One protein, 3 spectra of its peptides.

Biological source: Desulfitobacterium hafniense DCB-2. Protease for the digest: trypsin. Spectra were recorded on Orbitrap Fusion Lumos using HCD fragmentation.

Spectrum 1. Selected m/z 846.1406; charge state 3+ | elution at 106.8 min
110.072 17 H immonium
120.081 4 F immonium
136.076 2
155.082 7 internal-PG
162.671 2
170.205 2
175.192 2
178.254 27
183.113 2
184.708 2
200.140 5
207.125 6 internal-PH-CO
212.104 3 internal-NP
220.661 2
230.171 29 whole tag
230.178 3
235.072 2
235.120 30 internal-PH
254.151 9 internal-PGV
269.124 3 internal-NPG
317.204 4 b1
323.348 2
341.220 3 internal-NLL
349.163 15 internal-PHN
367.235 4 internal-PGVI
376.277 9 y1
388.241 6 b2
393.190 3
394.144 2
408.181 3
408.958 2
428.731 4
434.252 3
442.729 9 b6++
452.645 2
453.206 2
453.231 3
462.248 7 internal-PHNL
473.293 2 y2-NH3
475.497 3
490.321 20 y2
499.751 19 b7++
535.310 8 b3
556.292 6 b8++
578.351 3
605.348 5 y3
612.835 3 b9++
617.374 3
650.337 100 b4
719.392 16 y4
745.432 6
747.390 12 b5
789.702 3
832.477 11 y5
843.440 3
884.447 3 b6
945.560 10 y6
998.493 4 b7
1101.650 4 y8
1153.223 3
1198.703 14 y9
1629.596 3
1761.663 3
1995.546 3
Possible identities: {"[+229.1629]-SAFDPHNLLNPGVIINDNK[+229.1629]": "confident, 99%"}

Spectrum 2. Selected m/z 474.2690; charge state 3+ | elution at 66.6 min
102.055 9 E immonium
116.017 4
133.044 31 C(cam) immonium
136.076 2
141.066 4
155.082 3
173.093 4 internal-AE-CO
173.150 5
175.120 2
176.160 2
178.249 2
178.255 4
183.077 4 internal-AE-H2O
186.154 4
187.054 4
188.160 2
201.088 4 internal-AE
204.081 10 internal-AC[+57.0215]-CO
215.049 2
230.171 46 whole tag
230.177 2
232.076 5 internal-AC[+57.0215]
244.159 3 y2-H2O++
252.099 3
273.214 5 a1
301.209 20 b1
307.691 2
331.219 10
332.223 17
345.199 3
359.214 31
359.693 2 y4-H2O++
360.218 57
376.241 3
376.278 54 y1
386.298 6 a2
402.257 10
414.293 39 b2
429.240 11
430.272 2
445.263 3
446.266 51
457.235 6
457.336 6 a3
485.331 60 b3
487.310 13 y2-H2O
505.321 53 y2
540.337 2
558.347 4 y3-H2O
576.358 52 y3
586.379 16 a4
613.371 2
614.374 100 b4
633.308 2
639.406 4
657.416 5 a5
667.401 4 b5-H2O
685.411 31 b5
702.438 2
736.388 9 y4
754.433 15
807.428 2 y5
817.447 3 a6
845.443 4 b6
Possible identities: {"[+229.1629]-ALAEAC[+57.0215]AEK[+229.1629]": "confident, 99%"}

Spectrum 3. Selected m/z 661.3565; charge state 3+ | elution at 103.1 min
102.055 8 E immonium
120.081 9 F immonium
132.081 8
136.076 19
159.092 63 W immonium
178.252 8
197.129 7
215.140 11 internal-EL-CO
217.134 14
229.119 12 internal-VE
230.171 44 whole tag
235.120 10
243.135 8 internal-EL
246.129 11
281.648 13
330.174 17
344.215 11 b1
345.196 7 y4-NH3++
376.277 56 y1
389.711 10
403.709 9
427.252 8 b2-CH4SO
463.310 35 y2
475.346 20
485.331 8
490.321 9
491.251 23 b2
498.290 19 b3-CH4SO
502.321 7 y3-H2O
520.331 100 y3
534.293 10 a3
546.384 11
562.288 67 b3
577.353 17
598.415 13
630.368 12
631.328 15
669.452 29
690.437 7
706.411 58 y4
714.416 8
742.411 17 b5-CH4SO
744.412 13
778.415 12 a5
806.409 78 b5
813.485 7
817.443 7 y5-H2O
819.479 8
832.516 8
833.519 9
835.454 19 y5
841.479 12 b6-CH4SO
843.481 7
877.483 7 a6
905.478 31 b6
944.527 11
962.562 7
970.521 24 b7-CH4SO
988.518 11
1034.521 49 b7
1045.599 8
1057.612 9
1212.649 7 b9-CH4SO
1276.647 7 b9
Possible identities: {"[+229.1629]-NM[+15.9949]APFVELEWGSK[+229.1629]": "confident, 99%"}
Another precursor seems to contribute: [+229.1629]-VVGIAYETVELSNK[+229.1629], 3+, precursor 660.72. Ions: b3 485.33, y2 490.32, y3 577.35, b4 598.42, b5 669.45, y4 690.44, y5 819.48, b6 832.52

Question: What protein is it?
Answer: D-lactate dehydrogenase (cytochrome) (Dhaf_3228, B8G1J4).

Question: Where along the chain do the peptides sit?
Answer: NMAPFVELEWGSK (513-525), SAFDPHNLLNPGVIINDNK (535-553), ALAEACAEK (894-902).

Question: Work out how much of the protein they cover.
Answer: 41 of its 978 residues (4%).